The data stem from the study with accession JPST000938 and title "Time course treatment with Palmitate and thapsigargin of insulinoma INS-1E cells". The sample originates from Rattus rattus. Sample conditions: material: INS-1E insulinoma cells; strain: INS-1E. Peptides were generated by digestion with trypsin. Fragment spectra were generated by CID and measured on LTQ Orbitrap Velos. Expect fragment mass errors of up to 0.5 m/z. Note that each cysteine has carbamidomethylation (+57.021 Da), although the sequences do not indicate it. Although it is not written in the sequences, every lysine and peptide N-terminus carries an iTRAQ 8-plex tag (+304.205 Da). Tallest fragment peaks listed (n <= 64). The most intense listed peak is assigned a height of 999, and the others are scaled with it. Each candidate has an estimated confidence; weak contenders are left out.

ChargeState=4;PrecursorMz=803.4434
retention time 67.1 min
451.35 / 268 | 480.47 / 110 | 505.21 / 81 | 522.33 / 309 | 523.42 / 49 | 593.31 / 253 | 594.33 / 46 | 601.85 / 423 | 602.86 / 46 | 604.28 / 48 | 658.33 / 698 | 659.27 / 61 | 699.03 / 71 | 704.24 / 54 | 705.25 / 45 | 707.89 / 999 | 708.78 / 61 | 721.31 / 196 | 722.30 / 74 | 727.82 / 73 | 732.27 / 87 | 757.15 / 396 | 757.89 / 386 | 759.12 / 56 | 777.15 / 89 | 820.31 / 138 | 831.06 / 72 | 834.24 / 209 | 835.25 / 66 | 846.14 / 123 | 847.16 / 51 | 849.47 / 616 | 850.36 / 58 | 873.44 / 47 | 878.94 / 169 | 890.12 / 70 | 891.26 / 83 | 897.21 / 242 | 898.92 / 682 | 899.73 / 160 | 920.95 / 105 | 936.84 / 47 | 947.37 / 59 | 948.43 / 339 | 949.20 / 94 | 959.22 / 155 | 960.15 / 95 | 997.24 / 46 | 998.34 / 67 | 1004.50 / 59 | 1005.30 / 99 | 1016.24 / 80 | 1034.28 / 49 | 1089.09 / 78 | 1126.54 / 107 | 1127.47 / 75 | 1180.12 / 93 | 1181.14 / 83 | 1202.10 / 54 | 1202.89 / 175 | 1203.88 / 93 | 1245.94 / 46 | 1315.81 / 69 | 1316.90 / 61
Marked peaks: {"y1": 451.35, "y2": 522.33, "y3": 593.31, "y4": 721.31, "y5": 834.24, "y11^2": 727.82, "y14^2": 849.47, "y15^2": 898.92, "y16^2": 948.43, "y17^2": 1005.30, "y20^2": 1126.54, "b2": 505.21, "b3": 604.28, "b4": 732.27, "b5": 846.14, "b6": 959.22, "b9^2": 601.85, "b10": 1315.81, "b10^2": 658.33, "b11^2": 707.89, "b15^2": 878.94, "b14-18^2": 820.31, "b21-18^2": 1180.12, "y2 M+1": 523.42, "y3 M+1": 594.33, "y4 M+1": 722.30, "y5 M+1": 835.25, "b5 M+1": 847.16, "b6 M+1": 960.15, "b10 M+1": 1316.90}
Candidates, best first:
1) AEVQNLGGELVVSGVDSAM(ox)SLIQAAK (near certain)
Elemental formula: C124[13C]14H236N36[15N]2O46S
From protein: Catenin alpha-1 (Ctnna1, Q5U302)
Stretches of unproven order: A1-E2, G7-E9, S13-V15, D16-L21